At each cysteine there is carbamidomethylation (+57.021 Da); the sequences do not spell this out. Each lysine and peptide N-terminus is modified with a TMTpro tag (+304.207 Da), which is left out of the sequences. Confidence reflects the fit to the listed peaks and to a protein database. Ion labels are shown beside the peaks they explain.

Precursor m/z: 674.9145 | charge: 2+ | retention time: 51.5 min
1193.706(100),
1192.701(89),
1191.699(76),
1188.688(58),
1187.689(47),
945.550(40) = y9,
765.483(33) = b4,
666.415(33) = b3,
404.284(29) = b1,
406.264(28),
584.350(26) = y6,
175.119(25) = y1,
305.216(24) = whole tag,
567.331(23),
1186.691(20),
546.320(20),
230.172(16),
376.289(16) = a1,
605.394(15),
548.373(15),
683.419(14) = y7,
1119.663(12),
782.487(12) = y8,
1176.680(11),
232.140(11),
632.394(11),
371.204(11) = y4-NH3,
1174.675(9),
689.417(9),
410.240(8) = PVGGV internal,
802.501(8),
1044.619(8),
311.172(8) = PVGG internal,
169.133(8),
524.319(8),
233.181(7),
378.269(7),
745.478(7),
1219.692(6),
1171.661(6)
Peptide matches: {"VYVVPVGGVR": 0.99}
Elemental formula: C57[13C]7H106N14[15N]2O15
Monoisotopic mass: 1347.8199 Da
Error: -4.0 ppm
Bond coverage: 5 of 9
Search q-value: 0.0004
From protein: Actin maturation protease (ACTMAP, Q5BKX5)
Taxon: Homo sapiens

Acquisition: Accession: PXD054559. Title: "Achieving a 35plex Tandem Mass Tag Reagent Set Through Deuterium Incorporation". Taxonomy: Homo sapiens. Cell lysis in 8 M urea/EPPS, reduction (TCEP), alkylation (iodoacetamide), chloroform-methanol precipitation, Lys-C/trypsin digestion, TMTpro/TMTproD labelling with bridge channel, pooling, Sep-Pak desalting; Orbitrap Exploris 480 / Eclipse LC-MS/MS. The sample: material: cells. The peptides come from proteins digested with trypsin. Fragment ions were generated by HCD.